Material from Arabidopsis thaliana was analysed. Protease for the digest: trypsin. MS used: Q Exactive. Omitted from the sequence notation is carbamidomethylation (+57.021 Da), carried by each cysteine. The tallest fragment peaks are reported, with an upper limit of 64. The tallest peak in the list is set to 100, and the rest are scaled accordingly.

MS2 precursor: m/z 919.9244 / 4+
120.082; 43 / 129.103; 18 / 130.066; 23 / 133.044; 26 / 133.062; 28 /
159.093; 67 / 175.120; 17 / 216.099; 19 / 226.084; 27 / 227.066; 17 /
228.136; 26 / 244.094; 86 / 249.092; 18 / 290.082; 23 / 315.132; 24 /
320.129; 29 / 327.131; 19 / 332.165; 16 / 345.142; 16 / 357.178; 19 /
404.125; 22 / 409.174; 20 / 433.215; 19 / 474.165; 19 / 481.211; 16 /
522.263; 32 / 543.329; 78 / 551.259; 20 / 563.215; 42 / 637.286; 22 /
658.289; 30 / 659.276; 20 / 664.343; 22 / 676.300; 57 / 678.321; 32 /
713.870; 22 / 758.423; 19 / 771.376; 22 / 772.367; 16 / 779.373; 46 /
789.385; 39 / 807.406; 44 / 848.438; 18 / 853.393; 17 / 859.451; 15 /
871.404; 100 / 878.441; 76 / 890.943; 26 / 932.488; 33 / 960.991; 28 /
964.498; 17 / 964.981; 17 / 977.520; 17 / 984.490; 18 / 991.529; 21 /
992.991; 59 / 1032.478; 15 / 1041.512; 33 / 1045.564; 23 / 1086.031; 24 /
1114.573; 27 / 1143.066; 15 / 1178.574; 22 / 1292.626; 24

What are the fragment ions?
871.404 y7 | 244.094 b2 | 159.093 immonium W | 992.991 y17^2 | 676.300 b6 | 807.406 y7-64 | 120.082 immonium F | 563.215 b5 | 789.385 b7 | 1041.512 y9 | 522.263 y4 | 658.289 b6-18 | 320.129 internal-TM[+15.9949]A | 960.991 y17-64^2 | 1114.573 y10-64 | 226.084 b2-18 | 228.136 internal-IN | 890.943 y15^2 | 133.044 immonium C(cam) | 1086.031 y18^2 | 315.132 internal-NEA | 1292.626 y11 | 290.082 internal-CE | 771.376 b7-18 | 637.286 y5 | 1178.574 y10 | 404.125 internal-CEN | 409.174 y3 | 659.276 b6-17 | 357.178 internal-INE | 216.099 a2 | 327.131 b3-18 | 474.165 b4-18 | 433.215 internal-TM[+15.9949]AL | 984.490 y8 | 129.103 y1-18 | 249.092 internal-TM[+15.9949] | 853.393 y7-18 | 227.066 b2-17 | 772.367 b7-17 | 345.142 b3 | 332.165 internal-M[+15.9949]AL | 481.211 internal-GFFE | 1032.478 b9 | 1143.066 y19^2

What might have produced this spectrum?
DQTM[+15.9949]ALINEACENWGFFEIVNHGLPHDLM[+15.9949]DK (0.99)

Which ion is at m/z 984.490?
mz=984.490; ion=y8; description=the last 8 residues (LPHDLMDK), charge 1+